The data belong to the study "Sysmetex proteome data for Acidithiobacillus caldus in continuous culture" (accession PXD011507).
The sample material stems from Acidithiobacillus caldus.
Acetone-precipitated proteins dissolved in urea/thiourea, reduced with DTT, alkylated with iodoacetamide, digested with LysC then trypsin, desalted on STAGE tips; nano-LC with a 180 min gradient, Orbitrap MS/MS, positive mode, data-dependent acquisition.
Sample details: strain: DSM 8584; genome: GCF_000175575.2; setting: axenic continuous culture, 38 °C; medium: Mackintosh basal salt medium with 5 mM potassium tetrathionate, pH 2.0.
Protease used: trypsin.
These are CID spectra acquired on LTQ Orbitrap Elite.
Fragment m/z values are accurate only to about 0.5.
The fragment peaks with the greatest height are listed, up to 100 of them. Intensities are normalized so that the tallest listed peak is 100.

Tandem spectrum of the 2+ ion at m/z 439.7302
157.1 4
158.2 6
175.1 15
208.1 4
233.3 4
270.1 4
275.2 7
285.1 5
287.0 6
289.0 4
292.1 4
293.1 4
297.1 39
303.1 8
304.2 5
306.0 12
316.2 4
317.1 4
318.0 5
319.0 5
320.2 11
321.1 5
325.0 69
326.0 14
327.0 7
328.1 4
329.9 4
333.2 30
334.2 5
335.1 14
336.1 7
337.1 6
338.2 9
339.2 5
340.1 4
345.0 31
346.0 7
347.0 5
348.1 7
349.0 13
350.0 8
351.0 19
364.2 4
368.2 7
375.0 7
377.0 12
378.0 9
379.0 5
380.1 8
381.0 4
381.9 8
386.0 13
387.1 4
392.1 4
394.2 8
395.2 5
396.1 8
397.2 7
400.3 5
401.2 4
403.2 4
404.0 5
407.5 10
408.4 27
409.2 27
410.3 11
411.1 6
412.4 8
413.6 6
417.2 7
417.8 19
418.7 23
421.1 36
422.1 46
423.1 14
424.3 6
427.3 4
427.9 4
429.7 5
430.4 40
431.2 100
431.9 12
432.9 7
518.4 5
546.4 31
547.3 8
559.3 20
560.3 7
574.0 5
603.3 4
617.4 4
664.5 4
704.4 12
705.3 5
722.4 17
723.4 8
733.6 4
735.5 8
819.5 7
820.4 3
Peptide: RYPEGTR, 95%
Modifications: none
Molecular formula: C37H59N13O12
Theoretical neutral mass: 877.4406 Da
Precursor mass error: +5.9 ppm
Share of listed intensity explained: 20%
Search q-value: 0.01
Observed mass: 877.446 Da
Order not shown by the fragments: none
Explained peaks: 430.4 p-H2O++, 546.4 b(4)+, 333.2 y(3)+, 559.3 y(5)+, 722.4 y(6)+, 175.1 y(1)+, 704.4 b(6)+, 320.2 b(2)+, 547.3 b(4)+ M+1, 303.1 b(2)-NH3+, 723.4 y(6)+ M+1, 417.2 b(3)+, 560.3 y(5)+ M+1, 400.3 b(3)-NH3+, 603.3 b(5)+, 316.2 y(3)-NH3+